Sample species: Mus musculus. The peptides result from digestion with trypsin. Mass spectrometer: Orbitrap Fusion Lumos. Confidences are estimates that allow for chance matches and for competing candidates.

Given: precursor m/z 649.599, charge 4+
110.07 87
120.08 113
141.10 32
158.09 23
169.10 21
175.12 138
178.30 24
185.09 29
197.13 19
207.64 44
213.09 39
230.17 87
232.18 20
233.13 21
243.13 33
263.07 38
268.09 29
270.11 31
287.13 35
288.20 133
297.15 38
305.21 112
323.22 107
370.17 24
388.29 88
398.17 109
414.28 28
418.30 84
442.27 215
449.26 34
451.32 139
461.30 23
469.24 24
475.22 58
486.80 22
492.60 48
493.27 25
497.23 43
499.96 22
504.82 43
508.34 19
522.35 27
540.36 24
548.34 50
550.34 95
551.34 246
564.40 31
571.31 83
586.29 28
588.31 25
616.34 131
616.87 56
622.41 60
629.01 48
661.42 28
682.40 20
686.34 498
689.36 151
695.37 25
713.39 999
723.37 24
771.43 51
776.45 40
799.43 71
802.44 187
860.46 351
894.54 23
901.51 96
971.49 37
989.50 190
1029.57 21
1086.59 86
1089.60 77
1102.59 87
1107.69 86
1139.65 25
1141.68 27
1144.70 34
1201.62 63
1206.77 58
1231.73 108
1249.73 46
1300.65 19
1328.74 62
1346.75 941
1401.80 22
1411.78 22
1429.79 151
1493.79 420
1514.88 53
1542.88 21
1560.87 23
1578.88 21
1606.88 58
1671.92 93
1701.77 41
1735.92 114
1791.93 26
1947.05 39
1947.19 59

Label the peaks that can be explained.
* 110.07 = immonium H
* 120.08 = immonium F
* 141.10 = int(PA-CO)
* 158.09 = y1-NH3
* 169.10 = int(PA)
* 175.12 = y1
* 243.13 = int(LE)
* 263.07 = int(DM[Oxidation])
* 288.20 = y2
* 297.15 = int(PAQ)
* 305.21 = cleaved tag
* 414.28 = a1
* 442.27 = b1
* 548.34 = int(K[TMTpro]D)
* 571.31 = b2
* 616.34 = y5
* 661.42 = int(DLK[TMTpro])
* 686.34 = b3
* 695.37 = int(K[TMTpro]DM[Oxidation])
* 713.39 = y6
* 771.43 = a4
* 776.45 = int(DLK[TMTpro]D)
* 799.43 = b4
* 860.46 = y7
* 971.49 = y8-H2O
* 989.50 = y8
* 1102.59 = y9
* 1231.73 = b5
* 1300.65 = y11-CH4SO
* 1328.74 = b6-H2O
* 1346.75 = b6
* 1429.79 = b7-CH4SO
* 1493.79 = b7
* 1542.88 = b8-CH4SO
* 1578.88 = a8
* 1606.88 = b8
* 1671.92 = b9-CH4SO
* 1735.92 = b9

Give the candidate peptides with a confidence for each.
1) [TMTpro]-HEDLK[TMTpro]DM[Oxidation]LEFPAQELR | 0.99

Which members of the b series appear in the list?
b1, b2, b3, b4, b5, b6, b7, b8 and b9.

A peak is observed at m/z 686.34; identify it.
The ion b3 accounts for m/z 686.34: the first 3 residues (HED), charge 1+.